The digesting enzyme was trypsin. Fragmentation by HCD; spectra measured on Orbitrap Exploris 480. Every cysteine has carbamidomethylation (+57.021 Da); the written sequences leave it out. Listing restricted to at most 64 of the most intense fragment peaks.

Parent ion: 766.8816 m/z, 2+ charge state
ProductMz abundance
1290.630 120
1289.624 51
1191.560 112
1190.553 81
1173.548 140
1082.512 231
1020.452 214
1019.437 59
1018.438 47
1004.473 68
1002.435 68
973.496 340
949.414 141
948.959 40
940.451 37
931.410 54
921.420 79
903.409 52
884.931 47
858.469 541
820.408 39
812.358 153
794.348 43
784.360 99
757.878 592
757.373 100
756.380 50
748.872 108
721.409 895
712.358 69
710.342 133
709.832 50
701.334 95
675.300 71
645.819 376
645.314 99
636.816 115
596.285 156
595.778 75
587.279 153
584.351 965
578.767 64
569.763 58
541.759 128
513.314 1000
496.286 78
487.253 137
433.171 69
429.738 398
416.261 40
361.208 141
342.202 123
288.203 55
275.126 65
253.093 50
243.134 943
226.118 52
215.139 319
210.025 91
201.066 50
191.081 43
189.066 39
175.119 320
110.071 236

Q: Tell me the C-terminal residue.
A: Arginine, written R.

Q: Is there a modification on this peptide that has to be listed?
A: Modified: yes (dioxidation on W4).

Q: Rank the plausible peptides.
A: IEVW[Dioxidation]DHHAPQLR
ID confidence: probable, 90%

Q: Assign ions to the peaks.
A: 513.314 = y4; 584.351 = y5; 243.134 = b2; 721.409 = y6; 757.878 = precursor-H2O 2+; 858.469 = y7; 429.738 = y7 2+; 645.819 = y10 2+; 973.496 = y8; 175.119 = y1; 215.139 = a2; 110.071 = imm H; 1020.452 = b8; 596.285 = y9 2+; 587.279 = y9-H2O 2+; 812.358 = b6; 949.414 = b7; 361.208 = y6 2+; 1173.548 = y9-H2O; 487.253 = y8 2+; 710.342 = y11 2+; 342.202 = b3; 1290.630 = y10; 636.816 = y10-H2O 2+; 1191.560 = y9; 784.360 = a6; 701.334 = y11-H2O 2+; 921.420 = a7; 496.286 = y4-NH3; 675.300 = b5; 433.171 = internal VW[Dioxidation]D; 1002.435 = b8-H2O; 275.126 = internal HH; 288.203 = y2; 931.410 = b7-H2O; 226.118 = internal PQ; 253.093 = internal DH; 794.348 = b6-H2O; 416.261 = y3

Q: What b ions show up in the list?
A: b2, b3, b5, b6, b7 and b8.

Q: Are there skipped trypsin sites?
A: No.

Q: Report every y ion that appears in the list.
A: y1, y2, y3, y4, y5, y6, y7, y8, y9, y10 and y11.

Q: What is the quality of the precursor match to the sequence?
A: Since the calculated m/z is 766.8839, the error works out to -3.0 ppm.